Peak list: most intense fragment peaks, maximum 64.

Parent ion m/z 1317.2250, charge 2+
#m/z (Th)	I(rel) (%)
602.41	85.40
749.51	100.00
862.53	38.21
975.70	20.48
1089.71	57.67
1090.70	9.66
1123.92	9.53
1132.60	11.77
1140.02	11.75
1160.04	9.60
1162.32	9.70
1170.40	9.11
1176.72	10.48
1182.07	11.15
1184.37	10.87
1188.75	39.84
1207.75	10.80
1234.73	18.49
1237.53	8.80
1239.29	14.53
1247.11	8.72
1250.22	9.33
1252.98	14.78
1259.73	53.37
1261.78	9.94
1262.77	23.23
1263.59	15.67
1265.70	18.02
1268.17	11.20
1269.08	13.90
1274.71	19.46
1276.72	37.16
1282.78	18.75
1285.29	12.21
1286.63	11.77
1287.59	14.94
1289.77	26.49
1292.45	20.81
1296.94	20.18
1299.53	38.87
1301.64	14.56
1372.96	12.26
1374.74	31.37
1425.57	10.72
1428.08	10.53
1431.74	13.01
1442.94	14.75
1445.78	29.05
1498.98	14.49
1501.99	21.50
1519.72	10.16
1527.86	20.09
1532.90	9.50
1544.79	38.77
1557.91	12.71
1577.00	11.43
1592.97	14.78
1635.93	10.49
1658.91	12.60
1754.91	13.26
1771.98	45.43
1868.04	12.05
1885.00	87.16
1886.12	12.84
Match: NLLLQYNSGEELAVNIIFPEK[+229.1629] [0.99]
Mods: a TMT 6/10/11-plex tag on K21 | Chemical formula: C118[13C]4H194N27[15N]O36 | Source protein: Protein delta homolog 1 (Dlk1, Q09163) | Location: 350-370 | Organism: Mus musculus | Neutral mass: 2632.435 Da | Residues whose order the peaks leave open: N1-E10, P19-K21
Labelled peaks: 602.41 (y3), 749.51 (y4), 862.53 (y5), 975.70 (y6), 1089.71 (y7), 1090.70 (y7 isotope), 1132.60 (b10), 1188.75 (y8), 1259.73 (y9), 1261.78 (b11), 1372.96 (y10), 1374.74 (b12), 1445.78 (b13), 1501.99 (y11), 1527.86 (b14-NH3), 1544.79 (b14), 1658.91 (b15), 1754.91 (b16-NH3), 1771.98 (b16), 1868.04 (b17-NH3), 1885.00 (b17), 1886.12 (b17 isotope)

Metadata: In terms of species, the sample is from Mus musculus. Experimental condition: strain: NIH3T3; material: cell lysate; extract: biotinylated 20(S)-hydroxycholesterol probe pulldown; method: TMT6plex labelling, real-time search. Proteins were subjected to digestion with trypsin. Fragmentation method: CID. MS2 resolution: low (0.5 m/z tolerance).